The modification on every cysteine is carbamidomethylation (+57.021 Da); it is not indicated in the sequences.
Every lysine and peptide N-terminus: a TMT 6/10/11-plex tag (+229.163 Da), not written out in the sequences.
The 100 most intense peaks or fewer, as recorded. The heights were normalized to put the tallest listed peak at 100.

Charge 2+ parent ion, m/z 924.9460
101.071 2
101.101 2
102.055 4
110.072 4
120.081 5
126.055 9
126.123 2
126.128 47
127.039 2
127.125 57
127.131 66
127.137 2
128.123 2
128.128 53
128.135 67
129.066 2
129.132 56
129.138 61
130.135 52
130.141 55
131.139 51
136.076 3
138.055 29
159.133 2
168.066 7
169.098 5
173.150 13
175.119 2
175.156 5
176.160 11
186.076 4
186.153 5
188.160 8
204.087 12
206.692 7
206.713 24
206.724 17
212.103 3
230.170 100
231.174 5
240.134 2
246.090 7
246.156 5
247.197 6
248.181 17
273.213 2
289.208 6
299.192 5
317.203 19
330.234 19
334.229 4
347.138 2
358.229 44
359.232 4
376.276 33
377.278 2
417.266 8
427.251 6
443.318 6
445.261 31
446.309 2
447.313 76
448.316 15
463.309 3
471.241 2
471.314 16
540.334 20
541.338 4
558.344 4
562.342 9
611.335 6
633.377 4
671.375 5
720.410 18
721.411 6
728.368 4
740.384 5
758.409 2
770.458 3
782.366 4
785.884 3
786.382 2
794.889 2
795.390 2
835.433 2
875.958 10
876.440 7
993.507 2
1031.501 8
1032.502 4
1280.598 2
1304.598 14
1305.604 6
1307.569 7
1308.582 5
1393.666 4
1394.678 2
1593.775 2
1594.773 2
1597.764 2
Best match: QLS[Phospho]MSSADSADAK
Reliability: 95%
Alternative assignments: none
PTMs: phosphorylation on S3 | From protein: Protein PRRC2B (PRRC2B, Q5JSZ5) | Taxon: Homo sapiens | Neutral mass: 1847.877 Da
Labelled peaks: tag ion = 230.170; y2 = 447.313; reporter ion = 128.135; reporter ion = 127.131; reporter ion = 129.138; reporter ion = 127.125; reporter ion = 129.132; reporter ion = 130.141; reporter ion = 128.128; reporter ion = 130.135; reporter ion = 131.139; reporter ion = 126.128; b1 = 358.229; y1 = 376.276; b3-98 = 540.334; a1 = 330.234; y5 = 720.410; b2 = 471.314; y2 iso1 = 448.316; b11-98 = 1304.598; precursor-98^2+ = 875.958; y3 = 562.342; b8-98 = 1031.501; y5 iso1 = 721.411; a2 = 443.318; b11-98 iso1 = 1305.604; tag ion iso1 = 231.174; b4-98 = 671.375; y4 = 633.377; b8-98 iso1 = 1032.502; b3-98 iso1 = 541.338; b1 iso1 = 359.232; y6 = 835.433; immonium Q = 101.071; y11-98 = 1280.598; reporter ion = 127.137; y8 = 993.507; b5-98 = 758.409; y1 iso1 = 377.278; reporter ion = 128.123; reporter ion = 126.123

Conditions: Organism(s): Homo sapiens. Note that the instrument was Q Exactive.